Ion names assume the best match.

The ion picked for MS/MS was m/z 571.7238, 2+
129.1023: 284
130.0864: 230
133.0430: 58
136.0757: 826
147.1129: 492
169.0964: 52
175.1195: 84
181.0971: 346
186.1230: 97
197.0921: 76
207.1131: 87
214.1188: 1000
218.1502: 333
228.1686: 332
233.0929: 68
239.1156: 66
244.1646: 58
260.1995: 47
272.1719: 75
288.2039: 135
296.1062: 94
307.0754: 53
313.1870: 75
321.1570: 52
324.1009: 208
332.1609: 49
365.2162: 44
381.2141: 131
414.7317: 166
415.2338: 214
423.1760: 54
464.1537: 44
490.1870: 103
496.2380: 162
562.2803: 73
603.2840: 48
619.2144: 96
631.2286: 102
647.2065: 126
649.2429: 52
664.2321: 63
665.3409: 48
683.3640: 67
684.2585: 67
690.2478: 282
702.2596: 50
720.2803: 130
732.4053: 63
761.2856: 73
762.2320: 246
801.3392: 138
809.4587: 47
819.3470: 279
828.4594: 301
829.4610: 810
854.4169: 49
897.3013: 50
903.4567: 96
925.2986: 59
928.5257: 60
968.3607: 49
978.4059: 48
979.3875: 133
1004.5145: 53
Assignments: 147.1129 = y1; 218.1502 = y2; 381.2141 = y3; 496.2380 = y4; 649.2429 = y5; 720.2803 = y6; 819.3470 = y7; 979.3875 = y8; 490.1870 = y8++; 324.1009 = b2; 423.1760 = b3; 647.2065 = b5; 762.2320 = b6; 925.2986 = b7; 129.1023 = y1-H2O; 130.0864 = y1-NH3; 631.2286 = y5-H2O; 702.2596 = y6-H2O; 801.3392 = y7-H2O; 296.1062 = a2; 619.2144 = a5; 897.3013 = a7; 133.0430 = imm. C(cam); 136.0757 = imm. Y
Assignment: YC(cam)VAEDYAK with an aluminium ion in place of three protons (+23.958 Da); the site is not settled
Confidence in the match: 0.90
Other contenders: nothing close

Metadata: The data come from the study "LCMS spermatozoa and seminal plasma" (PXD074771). The sample analysed here came from Equus caballus. Recorded for this sample: material: spermatozoa (semen pellet). The digesting enzyme was trypsin. The measurements used Q Exactive HF as the mass spectrometer and HCD for fragmentation.